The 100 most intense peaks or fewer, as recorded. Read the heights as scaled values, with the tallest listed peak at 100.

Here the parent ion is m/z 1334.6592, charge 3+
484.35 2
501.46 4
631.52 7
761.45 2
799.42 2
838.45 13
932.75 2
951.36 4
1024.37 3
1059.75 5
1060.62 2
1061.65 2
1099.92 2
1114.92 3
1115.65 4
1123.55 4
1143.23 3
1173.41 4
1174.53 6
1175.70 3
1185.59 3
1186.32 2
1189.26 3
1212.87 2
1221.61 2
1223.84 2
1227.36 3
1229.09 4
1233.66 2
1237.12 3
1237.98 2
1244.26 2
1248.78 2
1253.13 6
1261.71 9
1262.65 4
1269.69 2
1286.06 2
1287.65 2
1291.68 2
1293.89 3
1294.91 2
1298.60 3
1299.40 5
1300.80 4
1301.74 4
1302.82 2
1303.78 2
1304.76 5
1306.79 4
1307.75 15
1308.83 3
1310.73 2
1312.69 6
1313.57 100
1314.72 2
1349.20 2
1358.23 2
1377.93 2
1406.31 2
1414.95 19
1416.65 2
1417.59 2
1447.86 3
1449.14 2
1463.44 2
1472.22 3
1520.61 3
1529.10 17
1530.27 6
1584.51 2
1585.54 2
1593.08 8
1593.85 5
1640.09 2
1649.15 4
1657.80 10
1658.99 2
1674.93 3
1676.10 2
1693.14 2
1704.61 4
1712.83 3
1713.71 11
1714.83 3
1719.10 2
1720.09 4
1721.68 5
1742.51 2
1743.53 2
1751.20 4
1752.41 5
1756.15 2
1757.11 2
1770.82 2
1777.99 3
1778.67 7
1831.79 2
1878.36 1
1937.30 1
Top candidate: M[+15.9949]VSLLQEKNDLQ[+0.9840]LQVQAEQDNLADAEERC[+57.0215]DQLIK, 50%; M[+15.9949]VSLLQEKNDLQLQVQAEQDN[+0.9840]LADAEERC[+57.0215]DQLIK, 35%; another sequence or form, 15%
Same sequence; the site is what is uncertain.
Source protein: Myosin-7 (Myh7, Q91Z83)
Peak annotations (first sequence): y_4 (501.46) | y_10 (1261.71) | y_10^2 (631.52) | y_12 (1447.86) | y_14 (1674.93) | y_19^2 (1123.55) | y_21^2 (1237.12) | y_22^2 (1293.89) | y_23^2 (1358.23) | y_24^2 (1414.95) | y_25^2 (1472.22) | y_26^2 (1529.10) | y_30^2 (1778.67) | b_10 (1174.53) | b_12 (1416.65) | b_23^2 (1313.57) | y_4-NH3 (484.35) | y_29-NH3^2 (1713.71) | b_10 13C (1175.70) | y_10 13C (1262.65) | b_12 13C (1417.59) | y_14 13C (1676.10)

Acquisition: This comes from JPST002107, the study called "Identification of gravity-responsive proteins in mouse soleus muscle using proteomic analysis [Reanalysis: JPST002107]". Taxonomy: Mus musculus. Digestion enzyme: trypsin. The fragmentation method was CID, and the measurements were made on LTQ Orbitrap Elite. Fragment masses are of low resolution, good to about 0.5 m/z.